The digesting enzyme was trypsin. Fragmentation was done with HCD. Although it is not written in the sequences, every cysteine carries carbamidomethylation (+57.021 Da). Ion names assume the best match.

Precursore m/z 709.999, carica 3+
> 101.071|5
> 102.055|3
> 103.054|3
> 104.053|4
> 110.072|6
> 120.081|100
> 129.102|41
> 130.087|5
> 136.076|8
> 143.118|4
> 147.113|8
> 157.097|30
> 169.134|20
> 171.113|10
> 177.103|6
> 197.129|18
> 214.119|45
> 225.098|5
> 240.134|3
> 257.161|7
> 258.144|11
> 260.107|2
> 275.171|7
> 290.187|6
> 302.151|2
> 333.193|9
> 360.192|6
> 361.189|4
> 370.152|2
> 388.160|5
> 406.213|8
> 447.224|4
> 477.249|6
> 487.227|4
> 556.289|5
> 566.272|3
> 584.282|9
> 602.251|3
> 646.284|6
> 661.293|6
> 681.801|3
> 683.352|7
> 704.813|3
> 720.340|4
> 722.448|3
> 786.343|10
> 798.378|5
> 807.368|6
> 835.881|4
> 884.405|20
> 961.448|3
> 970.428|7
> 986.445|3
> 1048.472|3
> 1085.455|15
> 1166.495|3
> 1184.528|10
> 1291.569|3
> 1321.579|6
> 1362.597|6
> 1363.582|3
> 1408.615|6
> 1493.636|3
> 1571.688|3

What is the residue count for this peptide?
18 residues long.

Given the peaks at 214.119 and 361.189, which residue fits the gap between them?
Taking the difference yields 147.070, in agreement with phenylalanine (F), residue mass 147.068.

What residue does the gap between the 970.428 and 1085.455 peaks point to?
Peak-to-peak difference 115.027; matches aspartate (D), residue mass 115.027.

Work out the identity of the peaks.
147.113 -> y1 +K | 275.171 -> y2 +Q | 406.213 -> y3 +M | 477.249 -> y4 +A | 720.340 -> y6 +NE | 807.368 -> y7 +S | 970.428 -> y8 +Y | 1085.455 -> y9 +D | 1184.528 -> y10 +V | 1321.579 -> y11 +H | 661.293 -> y11^2+ | 1408.615 -> y12 +S | 704.813 -> y12^2+ | 1571.688 -> y13 +Y | 786.343 -> y13^2+ | 835.881 -> y14^2+ +V | 884.405 -> y15^2+ +P | 986.445 -> y17^2+ +GF | 157.097 -> b1 +(carb)-L | 214.119 -> b2 +G | 361.189 -> b3 +F | 130.087 -> y1-17 | 257.161 -> y2-18 | 258.144 -> y2-17 | 129.102 -> a1 | 333.193 -> a3 | 169.134 -> int(PV-28) | 197.129 -> int(PV) | 225.098 -> int(SH) | 260.107 -> int(MQ) | 302.151 -> int(GFP) | 360.192 -> int(PVY) | 370.152 -> int(YSH-18) | 388.160 -> int(YSH) | 447.224 -> int(PVYS) | 487.227 -> int(VYSH) | 584.282 -> int(PVYSH) | 683.352 -> int(PVYSHV) | 101.071 -> imm. Q | 102.055 -> imm. E | 104.053 -> imm. M | 110.072 -> imm. H | 120.081 -> imm. F | 136.076 -> imm. Y

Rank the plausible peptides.
(carb)-LGFPVYSHVDYSNEAMQK
How sure: 0.99

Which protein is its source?
Glycine N-acyltransferase (GLYAT, Q6IB77), residues 257 to 274.

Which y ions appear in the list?
y1, y2, y3, y4, y6, y7, y8, y9, y10, y11, y12, y13, y14, y15 and y17.